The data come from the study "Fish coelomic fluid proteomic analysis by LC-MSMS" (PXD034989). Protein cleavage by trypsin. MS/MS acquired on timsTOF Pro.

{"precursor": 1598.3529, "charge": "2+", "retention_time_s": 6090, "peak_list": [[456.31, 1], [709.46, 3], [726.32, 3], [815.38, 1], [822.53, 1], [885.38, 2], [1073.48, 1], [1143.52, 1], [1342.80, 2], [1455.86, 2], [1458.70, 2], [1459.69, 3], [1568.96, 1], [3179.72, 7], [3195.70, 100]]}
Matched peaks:
456.31	y4
709.46	y7 +GPV
822.53	y8 +L
1342.80	y13
1455.86	y14 +I
1568.96	y15 +I
815.38	b8
1143.52	b12
726.32	b7-H2O
Rank 1: ATLDVDEAGAEAAAATGIIINTSAFLGPVPVLK
Certainty: 0.90
Mods: none | Molecular formula: C143H235N35O47 | Precursor error: -5.1 ppm | Explained intensity: 12% | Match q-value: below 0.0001 | Source protein: Thyroxine-binding globulin (LOC116062600, A0A8D0AEU3) | Location: 371-403 | Stretches of unproven order: A1-A8, G9-A12, A13-I18, N21-F25, G27-V29, P30-K33